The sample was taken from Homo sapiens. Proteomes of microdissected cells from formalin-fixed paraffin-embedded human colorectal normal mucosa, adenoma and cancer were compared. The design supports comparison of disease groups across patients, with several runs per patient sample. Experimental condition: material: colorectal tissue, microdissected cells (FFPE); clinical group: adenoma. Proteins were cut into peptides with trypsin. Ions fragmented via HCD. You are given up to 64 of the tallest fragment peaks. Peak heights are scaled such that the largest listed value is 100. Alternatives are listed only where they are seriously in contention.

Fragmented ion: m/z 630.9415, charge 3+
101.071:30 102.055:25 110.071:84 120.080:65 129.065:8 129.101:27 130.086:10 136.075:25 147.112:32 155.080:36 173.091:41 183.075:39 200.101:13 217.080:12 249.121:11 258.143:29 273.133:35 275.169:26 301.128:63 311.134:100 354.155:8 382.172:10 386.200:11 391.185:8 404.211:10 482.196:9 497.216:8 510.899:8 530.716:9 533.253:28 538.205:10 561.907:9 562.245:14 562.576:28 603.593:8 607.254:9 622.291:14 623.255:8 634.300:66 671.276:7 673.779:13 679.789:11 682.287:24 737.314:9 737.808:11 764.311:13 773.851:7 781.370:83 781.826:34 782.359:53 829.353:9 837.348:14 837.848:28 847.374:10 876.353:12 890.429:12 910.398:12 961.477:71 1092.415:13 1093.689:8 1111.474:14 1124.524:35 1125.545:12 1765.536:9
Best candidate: EAQAQHN(deam)NSEFTEEQK (prob. 80%); or EAQAQHNN(deam)SEFTEEQK (prob. 15%)
Protein match: Axin interactor, dorsalization-associated protein (AIDA, Q96BJ3)
Organism: Homo sapiens
Measured neutral mass: 1889.803 Da
Annotated peaks under the best match: 101.07 -> imm Q, 102.06 -> a1, 110.07 -> imm H, 120.08 -> imm F, 129.10 -> y1-H2O, 130.09 -> y1-NH3, 147.11 -> y1, 173.09 -> a2, 183.08 -> b2-H2O, 200.10 -> internal AQ, 217.08 -> internal SE, 249.12 -> internal FT, 258.14 -> y2-NH3, 275.17 -> y2, 311.13 -> b3-H2O, 382.17 -> b4-H2O, 386.20 -> y3-H2O, 391.19 -> y6^2, 404.21 -> y3, 482.20 -> b9-H2O^2, 533.25 -> y4, 634.30 -> y5, 671.28 -> b12-NH3^2, 673.78 -> y11-NH3^2, 679.79 -> b12^2, 682.29 -> y11^2, 737.31 -> y12-H2O^2, 737.81 -> y12-NH3^2, 781.37 -> y6, 781.83 -> y13^2, 837.35 -> y14-NH3^2, 876.35 -> b8-H2O, 910.40 -> y7, 1092.42 -> b10-H2O, 1111.47 -> y9